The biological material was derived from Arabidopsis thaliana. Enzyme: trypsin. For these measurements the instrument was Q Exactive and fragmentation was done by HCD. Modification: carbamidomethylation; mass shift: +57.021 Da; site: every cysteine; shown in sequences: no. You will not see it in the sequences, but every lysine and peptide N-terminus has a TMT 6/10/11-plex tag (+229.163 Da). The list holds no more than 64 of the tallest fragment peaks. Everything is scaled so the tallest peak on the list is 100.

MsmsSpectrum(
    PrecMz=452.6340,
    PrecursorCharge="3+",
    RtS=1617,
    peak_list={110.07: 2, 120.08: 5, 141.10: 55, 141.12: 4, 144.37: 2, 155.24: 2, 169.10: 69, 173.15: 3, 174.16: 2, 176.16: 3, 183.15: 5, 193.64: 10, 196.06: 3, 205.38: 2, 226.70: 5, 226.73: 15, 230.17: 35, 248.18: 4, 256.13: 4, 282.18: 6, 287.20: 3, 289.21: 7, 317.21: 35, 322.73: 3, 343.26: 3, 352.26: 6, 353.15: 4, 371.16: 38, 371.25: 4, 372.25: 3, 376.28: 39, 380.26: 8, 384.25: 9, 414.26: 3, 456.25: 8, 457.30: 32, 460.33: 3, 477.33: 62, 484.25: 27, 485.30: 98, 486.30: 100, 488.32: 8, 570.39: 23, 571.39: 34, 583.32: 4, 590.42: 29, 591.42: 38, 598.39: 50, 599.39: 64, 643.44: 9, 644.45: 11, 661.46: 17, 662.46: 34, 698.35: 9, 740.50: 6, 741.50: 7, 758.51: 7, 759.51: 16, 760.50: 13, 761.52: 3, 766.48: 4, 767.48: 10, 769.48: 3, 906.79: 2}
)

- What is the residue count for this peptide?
  Its length is 9 residues.

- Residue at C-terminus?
  Residue: lysine (K).

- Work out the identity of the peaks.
  376.28 = y1, 477.33 = y2, 590.42 = y3, 661.46 = y4, 758.51 = y5, 317.21 = b1, 414.26 = b2, 485.30 = b3, 598.39 = b4, 766.48 = b6, 287.20 = y3-NH3^2, 643.44 = y4-H2O, 740.50 = y5-H2O, 289.21 = a1, 457.30 = a3, 570.39 = a4, 282.18 = PAI internal, 230.17 = tag ion

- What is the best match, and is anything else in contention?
  SPAIPALTK, probability 99%

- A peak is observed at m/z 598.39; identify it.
  The annotation at m/z 598.39 is b4, which stands for the first 4 residues (SPAI), charge 1+.

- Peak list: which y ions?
  y1, y2, y3, y4 and y5.

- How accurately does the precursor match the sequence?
  Expected m/z 452.6269; deviation +15.6 ppm.

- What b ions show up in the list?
  b1, b2, b3, b4 and b6.